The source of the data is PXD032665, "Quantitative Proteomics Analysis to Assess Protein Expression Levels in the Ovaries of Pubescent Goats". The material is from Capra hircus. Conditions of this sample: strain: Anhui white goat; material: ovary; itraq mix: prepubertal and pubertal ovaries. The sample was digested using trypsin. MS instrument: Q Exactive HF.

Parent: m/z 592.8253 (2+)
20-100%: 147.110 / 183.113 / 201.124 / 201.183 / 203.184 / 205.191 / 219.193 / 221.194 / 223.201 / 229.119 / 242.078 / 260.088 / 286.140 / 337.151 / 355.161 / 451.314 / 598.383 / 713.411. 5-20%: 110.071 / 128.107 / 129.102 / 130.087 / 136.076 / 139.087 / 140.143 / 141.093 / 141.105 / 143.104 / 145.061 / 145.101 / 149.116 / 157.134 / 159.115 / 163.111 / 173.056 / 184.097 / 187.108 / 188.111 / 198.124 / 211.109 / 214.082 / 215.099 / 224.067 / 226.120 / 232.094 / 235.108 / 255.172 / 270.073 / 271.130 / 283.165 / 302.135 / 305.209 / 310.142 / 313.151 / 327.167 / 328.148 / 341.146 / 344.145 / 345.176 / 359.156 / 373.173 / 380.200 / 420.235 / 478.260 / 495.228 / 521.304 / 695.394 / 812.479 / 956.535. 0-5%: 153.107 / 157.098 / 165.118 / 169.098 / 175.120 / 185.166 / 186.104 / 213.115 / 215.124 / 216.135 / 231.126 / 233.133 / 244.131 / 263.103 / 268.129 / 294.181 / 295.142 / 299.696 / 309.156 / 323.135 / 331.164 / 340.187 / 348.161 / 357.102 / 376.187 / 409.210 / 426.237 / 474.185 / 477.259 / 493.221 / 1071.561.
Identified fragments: 451.314: y1; 598.383: y2; 713.411: y3; 812.479: y4; 956.535: y6; 1071.561: y7; 229.119: b2; 286.140: b3; 373.173: b4; 695.394: y3-H2O; 211.109: b2-H2O; 268.129: b3-H2O; 355.161: b4-H2O; 201.124: a2; 345.176: a4; 226.120: GSV-H2O internal; 242.078: DGS-H2O internal; 244.131: GSV internal; 260.088: DGS internal; 302.135: SVD internal; 359.156: DGSV internal
Peptide call: LDGSVDFK[+304.2054] (firm, 99%)
Formula: C46[13C]7H85N12[15N]O17
Explained intensity: 43%
Cleavages seen: 7 of 7
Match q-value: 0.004
Stretches of unproven order: none